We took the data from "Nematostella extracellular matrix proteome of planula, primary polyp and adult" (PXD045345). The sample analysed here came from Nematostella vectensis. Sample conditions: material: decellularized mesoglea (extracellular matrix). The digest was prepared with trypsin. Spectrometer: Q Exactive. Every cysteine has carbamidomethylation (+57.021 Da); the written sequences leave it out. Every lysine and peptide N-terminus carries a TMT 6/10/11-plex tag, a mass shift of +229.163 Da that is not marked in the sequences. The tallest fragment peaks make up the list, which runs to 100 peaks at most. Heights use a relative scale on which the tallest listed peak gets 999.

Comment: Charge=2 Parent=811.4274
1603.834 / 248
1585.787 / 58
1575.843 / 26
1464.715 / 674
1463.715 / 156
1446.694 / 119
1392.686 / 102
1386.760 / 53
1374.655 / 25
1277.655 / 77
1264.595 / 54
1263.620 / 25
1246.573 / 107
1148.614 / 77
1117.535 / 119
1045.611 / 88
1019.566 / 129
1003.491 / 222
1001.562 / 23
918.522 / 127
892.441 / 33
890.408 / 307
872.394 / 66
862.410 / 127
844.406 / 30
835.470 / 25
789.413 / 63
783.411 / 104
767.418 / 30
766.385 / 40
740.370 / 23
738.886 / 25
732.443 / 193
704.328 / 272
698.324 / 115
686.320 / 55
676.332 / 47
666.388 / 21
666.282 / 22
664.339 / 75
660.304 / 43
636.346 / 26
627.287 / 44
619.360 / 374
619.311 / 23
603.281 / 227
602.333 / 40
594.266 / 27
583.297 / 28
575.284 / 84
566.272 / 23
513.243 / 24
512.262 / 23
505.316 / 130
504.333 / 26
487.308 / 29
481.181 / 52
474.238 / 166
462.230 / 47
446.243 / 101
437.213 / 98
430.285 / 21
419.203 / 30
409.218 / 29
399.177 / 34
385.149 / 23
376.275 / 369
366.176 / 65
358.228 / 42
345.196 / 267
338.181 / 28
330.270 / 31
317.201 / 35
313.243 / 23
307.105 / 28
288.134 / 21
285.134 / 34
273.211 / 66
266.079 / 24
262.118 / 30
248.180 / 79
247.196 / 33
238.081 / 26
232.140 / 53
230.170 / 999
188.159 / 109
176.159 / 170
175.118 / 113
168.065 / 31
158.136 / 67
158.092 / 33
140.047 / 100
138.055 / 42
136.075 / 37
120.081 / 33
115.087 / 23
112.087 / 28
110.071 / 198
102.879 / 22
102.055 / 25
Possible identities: {"DEETWINEK": "99%"}
Calculated mass: 1620.8401 Da
Precursor mass error: +0.1 ppm
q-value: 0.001
Protein match: Spectrin beta chain (NEMVEDRAFT_v1g165235, A7S1C0)
Position in protein: 1477-1485
Termini: one end was not made by the enzyme
Residues the ladder does not order: none
Identified fragments: y1 376.275; y2 505.316; y3 619.360; y4 732.443; y5 918.522; y6 1019.566; y7 1148.614; y8 1277.655; b1 345.196; b2 474.238; b3 603.281; b4 704.328; b5 890.408; b6 1003.491; b7 1117.535; b8 1246.573; y2-18 487.308; y3-17 602.333; y6-18 1001.562; b4-18 686.320; b5-18 872.394; a1 317.201; a2 446.243; a3 575.284; a4 676.332; a5 862.410; imm(E) 102.055; tag ion 230.170